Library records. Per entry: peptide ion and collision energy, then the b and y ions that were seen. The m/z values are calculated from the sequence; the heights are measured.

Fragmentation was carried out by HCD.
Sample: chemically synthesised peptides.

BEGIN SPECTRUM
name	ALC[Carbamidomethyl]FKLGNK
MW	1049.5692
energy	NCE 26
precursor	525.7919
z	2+
#mz;Abundance;annotation
147.113;7;y(1)
185.128;25;b(2)
261.156;3;y(2)
318.177;10;y(3)
345.159;23;b(3)
431.261;13;y(4)
433.731;100;y(7)^2
490.273;30;y(8)^2
492.228;3;b(4)
559.356;12;y(5)
620.323;2;b(5)
706.425;45;y(6)
733.407;7;b(6)
790.428;3;b(7)
866.455;87;y(7)
904.471;7;b(8)
END SPECTRUM

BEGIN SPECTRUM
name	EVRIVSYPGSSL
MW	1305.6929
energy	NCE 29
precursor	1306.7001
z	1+
#mz;Abundance;annotation
385.219;17;b(3)
460.240;63;y(5)
498.303;7;b(4)
597.372;9;b(5)
623.304;14;y(6)
684.404;11;b(6)
710.336;3;y(7)
847.467;25;b(7)
1001.541;3;b(9)
1078.589;5;y(10)
1088.573;6;b(10)
1175.605;19;b(11)
1177.658;100;y(11)
END SPECTRUM

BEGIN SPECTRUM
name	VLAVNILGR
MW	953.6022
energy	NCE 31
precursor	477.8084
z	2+
#mz;Abundance;annotation
175.119;3;y(1)
213.160;37;b(2)
232.140;5;y(2)
284.197;16;b(3)
336.214;1;y(6)^2
345.224;9;y(3)
458.309;6;y(4)
572.352;35;y(5)
671.420;28;y(6)
742.457;100;y(7)
855.541;12;y(8)
END SPECTRUM

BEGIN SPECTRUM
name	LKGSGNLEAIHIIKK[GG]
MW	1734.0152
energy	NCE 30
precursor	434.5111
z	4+
#mz;Abundance;annotation
242.186;14;b(2)
261.156;31;y(1)
279.156;5;b(6)^2
299.208;2;b(3)
312.871;1;y(7)^3
335.698;2;b(7)^2
376.742;100;y(5)^2
386.240;2;b(4)
389.251;31;y(2)
393.580;1;y(9)^3
433.285;18;y(6)^2
443.261;11;b(5)
468.803;67;y(7)^2
502.335;40;y(3)
533.324;60;y(8)^2
541.318;6;y(14)^3
557.304;63;b(6)
589.866;19;y(9)^2
615.419;44;y(4)
646.888;2;y(10)^2
670.388;12;b(7)
675.399;3;y(11)^2
718.915;3;y(12)^2
752.478;33;y(5)
865.562;2;y(6)
870.468;2;b(9)
936.599;3;y(7)
END SPECTRUM

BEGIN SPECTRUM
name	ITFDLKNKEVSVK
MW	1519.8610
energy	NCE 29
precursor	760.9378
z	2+
#mz;Abundance;annotation
147.113;45;y(1)
215.139;45;b(2)
246.181;27;y(2)
333.213;36;y(3)
432.282;27;y(4)
477.234;45;b(4)
522.824;27;y(9)^2
561.324;9;y(5)
580.338;27;y(10)^2
638.351;9;b(11)^2
653.872;91;y(11)^2
687.885;18;b(12)^2
689.419;18;y(6)
704.396;100;y(12)^2
803.462;36;y(7)
931.557;36;y(8)
1044.641;18;y(9)
1089.594;9;b(9)
1159.668;18;y(10)
1188.662;18;b(10)
1306.737;18;y(11)
END SPECTRUM

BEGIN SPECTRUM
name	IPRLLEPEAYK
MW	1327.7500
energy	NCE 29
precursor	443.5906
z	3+
#mz;Abundance;annotation
147.113;11;y(1)
240.668;1;b(4)^2
304.158;21;y(5)^2
310.176;12;y(2)
361.732;2;b(6)^2
367.245;3;b(3)
381.213;13;y(3)
480.329;10;b(4)
510.256;6;y(4)
559.814;3;y(9)^2
593.413;11;b(5)
607.309;31;y(5)
608.340;100;y(10)^2
722.456;14;b(6)
736.351;2;y(6)
962.519;1;y(8)
END SPECTRUM

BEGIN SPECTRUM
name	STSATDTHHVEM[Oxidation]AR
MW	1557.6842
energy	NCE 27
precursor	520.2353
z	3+
#mz;Abundance;annotation
189.087;17;b(2)
379.684;2;y(6)^2
448.204;2;b(5)
498.738;8;y(8)^2
522.234;3;y(4)
556.251;5;y(9)^2
606.775;21;y(10)^2
621.302;3;y(5)
642.294;19;y(11)^2
685.810;100;y(12)^2
736.333;3;y(13)^2
758.361;3;y(6)
END SPECTRUM